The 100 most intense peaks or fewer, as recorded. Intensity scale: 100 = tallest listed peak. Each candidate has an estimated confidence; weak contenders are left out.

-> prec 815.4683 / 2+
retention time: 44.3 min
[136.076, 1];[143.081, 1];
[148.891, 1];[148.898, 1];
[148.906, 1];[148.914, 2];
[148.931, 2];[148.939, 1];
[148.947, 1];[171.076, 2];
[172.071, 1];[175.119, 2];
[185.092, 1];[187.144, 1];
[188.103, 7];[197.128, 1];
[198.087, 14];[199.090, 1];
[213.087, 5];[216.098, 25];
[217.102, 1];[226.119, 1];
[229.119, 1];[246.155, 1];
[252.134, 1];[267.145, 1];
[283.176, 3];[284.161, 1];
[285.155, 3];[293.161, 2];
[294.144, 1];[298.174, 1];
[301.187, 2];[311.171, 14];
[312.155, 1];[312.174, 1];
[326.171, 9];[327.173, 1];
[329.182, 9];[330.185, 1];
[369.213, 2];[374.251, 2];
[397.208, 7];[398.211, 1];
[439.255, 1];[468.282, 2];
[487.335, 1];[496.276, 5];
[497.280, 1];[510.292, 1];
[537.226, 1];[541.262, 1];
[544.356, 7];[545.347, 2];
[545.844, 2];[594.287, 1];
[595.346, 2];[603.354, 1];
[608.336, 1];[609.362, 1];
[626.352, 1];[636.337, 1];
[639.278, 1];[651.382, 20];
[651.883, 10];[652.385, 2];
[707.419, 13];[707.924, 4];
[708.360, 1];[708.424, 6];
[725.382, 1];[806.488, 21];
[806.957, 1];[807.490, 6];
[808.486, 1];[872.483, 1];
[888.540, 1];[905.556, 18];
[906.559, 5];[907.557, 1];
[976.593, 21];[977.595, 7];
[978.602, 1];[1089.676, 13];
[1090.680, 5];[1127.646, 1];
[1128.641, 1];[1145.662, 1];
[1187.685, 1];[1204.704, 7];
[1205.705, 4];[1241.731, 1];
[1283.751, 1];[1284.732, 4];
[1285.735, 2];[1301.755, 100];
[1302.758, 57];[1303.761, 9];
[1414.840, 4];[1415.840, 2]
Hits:
- NTLPDLAVVYGLKAR (99%)
Mods: none
Calculated monoisotopic mass: 1628.9250 Da
Cleavages seen: 13 of 14
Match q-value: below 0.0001
Measured neutral mass: 1628.922 Da
Order not shown by the fragments: N1-T2
Matched peaks: 136.076 Y immonium, 175.119 y1, 185.092 int PD-CO, 188.103 a2, 198.087 b2-H2O, 199.090 b2-H2O isotope, 213.087 int PD, 216.098 b2, 217.102 b2 isotope, 229.119 int DL, 246.155 y2, 301.187 a3, 311.171 b3-H2O, 312.155 b3-NH3, 312.174 b3-H2O isotope, 326.171 int LPD, 327.173 int LPD isotope, 329.182 b3, 330.185 b3 isotope, 374.251 y3, 397.208 int PDLA, 398.211 int PDLA isotope, 439.255 int LPDL, 487.335 y4, 496.276 int PDLAV, 497.280 int PDLAV isotope, 541.262 b5, 544.356 y5, 545.347 y10++, 545.844 y10++ isotope, 595.346 int PDLAVV, 636.337 b6-H2O, 651.382 y12++, 651.883 y12++ isotope, 652.385 y12++ 2nd isotope, 707.419 y6, 708.360 b7-NH3, 708.424 y6 isotope, 725.382 b7, 806.488 y7, 806.957 p-NH3++, 807.490 y7 isotope, 808.486 y7 2nd isotope, 905.556 y8, 906.559 y8 isotope, 907.557 y8 2nd isotope, 976.593 y9, 977.595 y9 isotope, 978.602 y9 2nd isotope, 1089.676 y10, 1090.680 y10 isotope, 1187.685 y11-NH3, 1204.704 y11, 1205.705 y11 isotope, 1283.751 y12-H2O, 1284.732 y12-NH3, 1285.735 y12-NH3 isotope, 1301.755 y12, 1302.758 y12 isotope, 1303.761 y12 2nd isotope, 1414.840 y13, 1415.840 y13 isotope

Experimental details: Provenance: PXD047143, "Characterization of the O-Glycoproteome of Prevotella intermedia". The specimen is from Prevotella intermedia ATCC 25611 = DSM 20706. Protein digestion was performed with trypsin. Acquisition instrument: Orbitrap Fusion Lumos.